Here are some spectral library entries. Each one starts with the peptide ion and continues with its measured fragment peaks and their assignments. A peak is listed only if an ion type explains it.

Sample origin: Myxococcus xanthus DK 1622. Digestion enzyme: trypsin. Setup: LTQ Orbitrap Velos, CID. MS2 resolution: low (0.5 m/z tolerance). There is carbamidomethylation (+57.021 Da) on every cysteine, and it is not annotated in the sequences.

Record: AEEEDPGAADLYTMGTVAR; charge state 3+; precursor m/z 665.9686
446.25 27 y4
485.36 25 y5-18
503.31 100 y5
549.90 23 b11^2
574.28 54 b5
622.33 45 b12-18^2
631.33 43 b12^2
634.34 43 y6
712.24 28 y14^2
735.41 60 y7
799.32 30 b8
867.01 22 b17-18^2
881.46 23 y8-17
898.48 44 y8
985.46 27 b10
1098.49 24 b11
1126.74 24 y10
Confidence: near certain, 99%